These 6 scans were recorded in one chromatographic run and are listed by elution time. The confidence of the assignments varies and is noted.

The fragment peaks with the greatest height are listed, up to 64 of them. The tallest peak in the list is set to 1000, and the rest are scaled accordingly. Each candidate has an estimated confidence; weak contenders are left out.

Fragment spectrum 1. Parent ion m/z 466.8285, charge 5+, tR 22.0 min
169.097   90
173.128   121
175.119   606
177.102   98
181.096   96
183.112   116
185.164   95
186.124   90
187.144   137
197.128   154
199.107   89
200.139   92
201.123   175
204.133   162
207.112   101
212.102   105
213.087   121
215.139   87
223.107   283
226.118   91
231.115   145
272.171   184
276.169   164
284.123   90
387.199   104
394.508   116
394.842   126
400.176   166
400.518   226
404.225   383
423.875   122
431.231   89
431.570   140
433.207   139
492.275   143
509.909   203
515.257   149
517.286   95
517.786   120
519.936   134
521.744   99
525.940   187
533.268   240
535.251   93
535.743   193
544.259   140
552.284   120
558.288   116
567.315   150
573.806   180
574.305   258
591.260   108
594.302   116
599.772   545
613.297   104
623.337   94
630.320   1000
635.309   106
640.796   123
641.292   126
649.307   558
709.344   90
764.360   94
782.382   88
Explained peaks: y1 +R (175.119), y3 +QT (404.225), y4 +E (533.268), y5 +P (630.320), b2 +KF (276.169), b8^2 (535.743), b9^2 +Q (599.772), b10^2 +V (649.307), b10^3 (433.207), y3-NH3 (387.199), y4-H2O (515.257), y5-NH3 (613.297), b9-NH3^2 (591.260), b10-NH3^2 (640.796), b12-H2O^2 (764.360), b10-NH3^2+i (641.292)
Peptide: KFHDQYNHQVFTGPPEQTR isolated at M+1 (very likely)
Taxon: Phaeodactylum tricornutum
Neutral mass: 2329.106 Da (M+1 peak)
Residues the ladder does not order: K1-F2, H3-H8, F11-P14, Q17-T18

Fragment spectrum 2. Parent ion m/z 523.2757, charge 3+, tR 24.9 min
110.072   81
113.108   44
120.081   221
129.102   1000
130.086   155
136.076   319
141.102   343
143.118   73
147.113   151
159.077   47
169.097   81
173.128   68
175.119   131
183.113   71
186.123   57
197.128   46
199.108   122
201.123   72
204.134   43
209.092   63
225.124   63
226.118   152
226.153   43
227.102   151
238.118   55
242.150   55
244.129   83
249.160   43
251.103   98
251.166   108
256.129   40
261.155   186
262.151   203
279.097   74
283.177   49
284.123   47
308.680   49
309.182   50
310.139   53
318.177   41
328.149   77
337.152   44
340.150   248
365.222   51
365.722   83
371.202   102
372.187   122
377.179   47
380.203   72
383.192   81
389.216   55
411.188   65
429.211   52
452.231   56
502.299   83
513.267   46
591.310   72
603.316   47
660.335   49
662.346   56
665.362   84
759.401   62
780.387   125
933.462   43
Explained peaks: y1 +K (147.113), y2 +N (261.155), y3 +Q (389.216), y4 +L (502.299), y5 +Y (665.362), y6 +D (780.387), b1 +(+57.02)-K (186.123), b2 +P (283.177), b4 +ET (513.267), b5 +F (660.335), b7^2 +KD (452.231), y1-H2O (129.102), y1-NH3 (130.086), y2-NH3 (244.129), y3-H2O (371.202), y3-NH3 (372.187), internal PET-H2O (310.139), internal PET (328.149), internal PETFK (603.316), F immonium (120.081), Y immonium (136.076)
Peptide: (+57.02)-KPETFKDYLQNK (likely); K(+57.02)PETFKDYLQNK (long shot)
Neutral mass: 1566.805 Da

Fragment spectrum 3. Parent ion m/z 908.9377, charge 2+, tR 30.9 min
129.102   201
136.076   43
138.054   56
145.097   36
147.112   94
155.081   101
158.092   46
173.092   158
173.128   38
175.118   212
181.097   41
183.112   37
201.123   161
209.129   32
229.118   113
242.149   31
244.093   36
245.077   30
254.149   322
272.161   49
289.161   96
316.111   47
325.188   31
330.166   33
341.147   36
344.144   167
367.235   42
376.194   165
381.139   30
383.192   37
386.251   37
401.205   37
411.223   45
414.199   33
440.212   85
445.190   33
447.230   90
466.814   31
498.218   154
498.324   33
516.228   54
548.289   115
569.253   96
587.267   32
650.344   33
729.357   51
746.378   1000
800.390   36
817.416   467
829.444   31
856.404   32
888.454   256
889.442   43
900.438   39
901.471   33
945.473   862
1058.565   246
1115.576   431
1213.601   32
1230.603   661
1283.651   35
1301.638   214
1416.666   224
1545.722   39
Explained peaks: y1 +R (175.118), y3 +GG (289.161), y4 +S (376.194), y5 +A (447.230), y8 +PTT (746.378), y9 +A (817.416), y10 +A (888.454), y11 +G (945.473), y12 +L (1058.565), y13 +G (1115.576), y14 +N(+0.98) (1230.603), y15 +A (1301.638), y16 +D (1416.666), y17 +E (1545.722), b2 +AT (173.092), b3 +V (272.161), b4 +E (401.205), b5 +D (516.228), b6 +A (587.267), y1-NH3 (158.092), y8-NH3 (729.357), y9-NH3 (800.390), b2-H2O (155.081), b3-H2O (254.149), b4-H2O (383.192), b5-H2O (498.218), b6-H2O (569.253), a2 (145.097), internal TV-CO (173.128), internal TV-H2O (183.112), internal TV (201.123), internal VE (229.118), internal LGA (242.149), internal AN(+0.98)G (244.093), internal ED (245.077), internal EDA (316.111), internal TVE (330.166), internal VED (344.144), internal TVED (445.190)
Peptide: ATVEDAN(+0.98)GLGAAPTTASGGR (near certain)
Taxon: Phaeodactylum tricornutum
Neutral mass: 1815.861 Da
Residues the ladder does not order: A1-T2, P13-T15

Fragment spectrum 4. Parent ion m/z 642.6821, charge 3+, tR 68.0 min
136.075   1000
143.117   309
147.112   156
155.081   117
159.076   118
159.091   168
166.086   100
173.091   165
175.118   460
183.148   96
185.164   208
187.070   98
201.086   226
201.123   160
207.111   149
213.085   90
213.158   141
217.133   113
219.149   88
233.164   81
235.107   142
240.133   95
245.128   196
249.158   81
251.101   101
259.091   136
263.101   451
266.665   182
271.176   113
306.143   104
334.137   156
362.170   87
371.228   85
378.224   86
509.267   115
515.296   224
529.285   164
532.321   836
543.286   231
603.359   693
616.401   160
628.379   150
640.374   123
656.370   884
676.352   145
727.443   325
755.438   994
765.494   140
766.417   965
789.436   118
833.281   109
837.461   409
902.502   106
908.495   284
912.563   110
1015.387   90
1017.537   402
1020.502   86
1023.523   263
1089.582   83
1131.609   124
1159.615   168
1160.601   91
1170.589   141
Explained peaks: y1 +R (175.118), y4 +PFI (532.321), y4^2 (266.665), y5 +A (603.359), y6 +Y (766.417), y7 +A (837.461), y8 +A (908.495), y9 +D (1023.523), y10 +F (1170.589), b5 (543.286), b6 +L (656.370), b7 +V (755.438), b7^2 (378.224), b8 +F (902.502), b9 +D (1017.537), b9^2 (509.267), b11 +AA (1159.615), y2-NH3 (271.176), y4-NH3 (515.296), a6 (628.379), a7 (727.443), a11 (1131.609), internal DA-CO (159.076), internal LV-CO (185.164), internal DA (187.070), internal SI (201.123), internal AY-CO (207.111), internal LV (213.158), internal PF-CO (217.133), internal AY (235.107), internal PF (245.128), internal FD (263.101), internal AAY (306.143), internal FDA (334.137), internal VFD (362.170), internal GSIL (371.228), Y immonium (136.075)
Peptide: ERGSILVFDAAYAPFIR isolated at M+1 (near certain)
Taxon: Phaeodactylum tricornutum
Neutral mass: 1925.024 Da (M+1 peak)
Residues the ladder does not order: E1-I5, P14-I16

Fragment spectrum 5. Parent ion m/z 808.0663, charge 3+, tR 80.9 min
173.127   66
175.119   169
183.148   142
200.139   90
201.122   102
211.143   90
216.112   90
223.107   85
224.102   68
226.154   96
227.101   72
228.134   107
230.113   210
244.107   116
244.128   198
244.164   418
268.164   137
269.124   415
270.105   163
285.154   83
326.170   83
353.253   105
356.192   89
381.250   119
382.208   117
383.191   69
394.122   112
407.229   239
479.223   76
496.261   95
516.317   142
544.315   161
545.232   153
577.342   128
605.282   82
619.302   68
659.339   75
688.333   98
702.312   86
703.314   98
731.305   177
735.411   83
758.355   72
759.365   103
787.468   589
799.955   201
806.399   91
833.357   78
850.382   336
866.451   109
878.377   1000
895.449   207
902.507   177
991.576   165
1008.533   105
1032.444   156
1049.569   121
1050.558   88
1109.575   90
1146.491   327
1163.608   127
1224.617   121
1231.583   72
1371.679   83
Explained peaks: y2 +PK (244.164), y3 +Y (407.229), y5 +GL (577.342), y7 +PL (787.468), y8 +D (902.507), y9 +F (1049.569), y10 +N (1163.608), b4 (545.232), b5 +W (731.305), b6 +F (878.377), b8 +PG (1032.444), b9 +N (1146.491), y2-H2O (226.154), y17-H2O^2 (1008.533), a5 (703.314), a6 (850.382), internal PLG (268.164), internal PGN (269.124), internal GNL (285.154), internal DPL (326.170), internal PLGL (381.250), internal PGNL (382.208), internal DPLG (383.191), internal PLGLY (544.315), internal DRWF (605.282)
Peptide: (+57.02)-TDDRWFPGNLNFDPLGLYPK (toss-up); TDD(+57.02)RWFPGNLNFDPLGLYPK (long shot); TD(+57.02)DRWFPGNLNFDPLGLYPK (long shot)
Neutral mass: 2421.177 Da

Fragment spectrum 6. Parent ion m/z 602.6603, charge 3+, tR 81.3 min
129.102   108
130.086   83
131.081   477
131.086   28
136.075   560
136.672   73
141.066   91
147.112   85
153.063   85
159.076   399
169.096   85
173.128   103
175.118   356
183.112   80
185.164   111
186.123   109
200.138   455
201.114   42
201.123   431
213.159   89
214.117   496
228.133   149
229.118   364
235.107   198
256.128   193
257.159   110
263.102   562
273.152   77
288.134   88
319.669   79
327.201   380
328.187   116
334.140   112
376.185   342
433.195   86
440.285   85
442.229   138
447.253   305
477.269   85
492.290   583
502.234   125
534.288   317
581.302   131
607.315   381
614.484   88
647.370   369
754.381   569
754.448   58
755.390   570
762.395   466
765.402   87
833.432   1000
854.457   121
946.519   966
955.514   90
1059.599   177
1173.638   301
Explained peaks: y1 +K (147.112), y3 +KD(+57.02) (447.253), y4 +S (534.288), y5 +L (647.370), y6 +D (762.395), y7 +A (833.432), y8 +L (946.519), y9 +I (1059.599), y10 +N (1173.638), b2 +GT (159.076), y1-H2O (129.102), y1-NH3 (130.086), b2-H2O (141.066), b3-H2O (288.134), b9-H2O (955.514), a2 (131.081), internal LVN (327.201), internal DLV (328.187), internal FDL (376.185), internal LVNI (440.285), internal DLVN (442.229)
Peptide: GTFDLVNILADLSKD(+57.02)K (toss-up); GTFDLVNILADLSK(+57.02)DK (long shot)
Neutral mass: 1804.959 Da

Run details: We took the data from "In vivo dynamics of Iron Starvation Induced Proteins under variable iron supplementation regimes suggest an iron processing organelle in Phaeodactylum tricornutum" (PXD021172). Organism of origin: Phaeodactylum tricornutum. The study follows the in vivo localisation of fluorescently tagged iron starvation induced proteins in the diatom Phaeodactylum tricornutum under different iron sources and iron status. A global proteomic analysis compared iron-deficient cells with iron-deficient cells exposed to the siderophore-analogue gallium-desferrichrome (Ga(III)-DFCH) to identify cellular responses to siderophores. Cleavage enzyme: trypsin. Measurements were performed with Q Exactive Plus as the instrument.